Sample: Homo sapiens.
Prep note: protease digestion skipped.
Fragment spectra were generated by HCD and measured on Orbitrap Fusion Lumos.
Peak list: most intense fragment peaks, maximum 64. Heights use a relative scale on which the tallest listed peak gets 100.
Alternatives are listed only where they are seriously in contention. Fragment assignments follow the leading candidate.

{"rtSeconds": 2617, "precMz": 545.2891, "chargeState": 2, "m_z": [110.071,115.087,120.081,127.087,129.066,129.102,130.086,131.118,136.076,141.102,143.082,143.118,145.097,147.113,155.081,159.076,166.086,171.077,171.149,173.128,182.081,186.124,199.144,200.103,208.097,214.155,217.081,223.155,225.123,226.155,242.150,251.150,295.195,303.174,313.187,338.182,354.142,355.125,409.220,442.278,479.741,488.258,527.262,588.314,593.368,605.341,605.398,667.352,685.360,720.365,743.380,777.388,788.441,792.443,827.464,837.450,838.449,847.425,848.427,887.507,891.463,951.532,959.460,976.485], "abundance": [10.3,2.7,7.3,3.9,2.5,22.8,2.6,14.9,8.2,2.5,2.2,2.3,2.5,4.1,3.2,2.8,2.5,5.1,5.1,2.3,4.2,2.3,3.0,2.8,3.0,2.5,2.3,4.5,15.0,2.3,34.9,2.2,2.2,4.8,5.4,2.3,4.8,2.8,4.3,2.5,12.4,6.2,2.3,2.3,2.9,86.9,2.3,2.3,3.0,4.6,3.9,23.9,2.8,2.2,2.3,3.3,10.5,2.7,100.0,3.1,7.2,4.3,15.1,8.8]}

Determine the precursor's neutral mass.
Take the m/z, subtract 1.00728, multiply what remains by 2, and you get 1088.564 Da.

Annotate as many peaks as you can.
182.081 = y1 +Y | 338.182 = y2 +R | 409.220 = y3 +A | 605.341 = y5 +PV | 303.174 = y5++ | 720.365 = y6 +D | 777.388 = y7 +G | 848.427 = y8 +A | 976.485 = y9 +Q | 242.150 = b2 +IQ | 313.187 = b3 +A | 588.314 = y5-NH3 | 959.460 = y9-NH3 | 479.741 = y9-H2O++ | 225.123 = b2-NH3 | 891.463 = b9-NH3 | 214.155 = a2 | 129.066 = internal-AG | 200.103 = internal-QA | 136.076 = immonium Y

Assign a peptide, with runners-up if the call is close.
{"IQAGDPVARY": "very high, 99%"}